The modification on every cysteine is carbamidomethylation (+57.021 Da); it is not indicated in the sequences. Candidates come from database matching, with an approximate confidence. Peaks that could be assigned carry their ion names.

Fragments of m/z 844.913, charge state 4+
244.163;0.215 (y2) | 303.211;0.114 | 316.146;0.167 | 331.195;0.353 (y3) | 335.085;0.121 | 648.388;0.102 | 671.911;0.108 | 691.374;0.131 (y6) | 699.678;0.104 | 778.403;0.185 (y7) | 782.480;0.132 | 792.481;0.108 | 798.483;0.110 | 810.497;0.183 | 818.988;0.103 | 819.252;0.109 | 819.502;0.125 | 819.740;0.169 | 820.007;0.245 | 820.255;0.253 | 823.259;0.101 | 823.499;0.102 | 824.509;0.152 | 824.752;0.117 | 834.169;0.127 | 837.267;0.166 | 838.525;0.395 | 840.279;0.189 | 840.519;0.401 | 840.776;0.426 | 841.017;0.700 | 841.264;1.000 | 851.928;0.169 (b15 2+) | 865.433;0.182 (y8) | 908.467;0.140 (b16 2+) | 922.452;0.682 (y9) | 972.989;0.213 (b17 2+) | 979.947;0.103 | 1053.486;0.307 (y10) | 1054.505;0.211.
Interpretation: AKTPLVDRDLTEFSELEYSEMGSSFNVSPK [good, 90%]
Modified residues: none; Calculated monoisotopic mass: 3375.6181 Da; Explained intensity: 29%; Measured neutral mass: 3375.623 Da; Residues whose order the peaks leave open: A1-E15, Y18-E20, F25-V27, P29-K30

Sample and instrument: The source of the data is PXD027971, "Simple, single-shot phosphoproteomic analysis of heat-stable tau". The study's record names Macaca mulatta and Rattus norvegicus. Conditions of this sample: material: dorsolateral prefrontal cortex; time: 28.6 years of age; age group: aged; extract: heat-stable fraction, total lysate (unenriched). The peptides result from digestion with trypsin. The experiment used Q Exactive as its mass spectrometer.